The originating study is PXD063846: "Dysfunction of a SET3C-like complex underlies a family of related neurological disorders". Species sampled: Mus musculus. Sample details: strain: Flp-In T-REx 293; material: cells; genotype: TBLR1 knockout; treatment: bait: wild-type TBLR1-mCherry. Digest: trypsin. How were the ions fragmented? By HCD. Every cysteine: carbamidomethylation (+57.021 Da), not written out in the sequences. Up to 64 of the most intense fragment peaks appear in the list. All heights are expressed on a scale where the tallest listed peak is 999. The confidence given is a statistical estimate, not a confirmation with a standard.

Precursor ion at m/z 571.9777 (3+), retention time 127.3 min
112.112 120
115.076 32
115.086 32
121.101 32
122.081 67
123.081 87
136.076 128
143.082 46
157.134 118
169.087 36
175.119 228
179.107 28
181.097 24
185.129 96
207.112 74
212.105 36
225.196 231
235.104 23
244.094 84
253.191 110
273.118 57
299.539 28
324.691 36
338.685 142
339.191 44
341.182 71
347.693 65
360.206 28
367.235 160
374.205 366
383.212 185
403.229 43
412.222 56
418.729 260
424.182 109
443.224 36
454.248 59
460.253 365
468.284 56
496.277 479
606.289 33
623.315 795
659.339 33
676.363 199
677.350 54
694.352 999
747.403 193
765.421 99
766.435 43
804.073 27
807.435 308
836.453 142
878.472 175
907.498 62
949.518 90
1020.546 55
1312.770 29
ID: (+26)-IINEPTAAAIAYGLDR
Match confidence: fairly high
Modified residues: an acetaldehyde adduct on the N-terminus; Calculated mass: 1712.9097 Da; Mass error: +0.9 ppm; Share of listed intensity explained: 75%; Bond coverage: 12 of 15; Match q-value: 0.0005; Observed mass: 1712.911 Da
Fragment assignments: 112.11 a1, 115.09 internal AA-CO, 136.08 imm Y, 143.08 internal AA, 157.13 internal AI-CO, 175.12 y1, 185.13 internal AI, 225.20 a2, 244.09 internal NE, 253.19 b2, 273.12 y2-NH3, 341.18 internal PTAA, 367.24 b3, 403.23 y3, 412.22 internal PTAAA, 443.22 y4-NH3, 460.25 y4, 468.28 a4, 496.28 b4, 606.29 y5-NH3, 623.32 y5, 676.36 b6-H2O, 677.35 b6-NH3, 694.35 y6, 747.40 b7-H2O, 765.42 b7, 807.44 y7, 836.45 b8, 878.47 y8, 907.50 b9, 949.52 y9, 1020.55 y10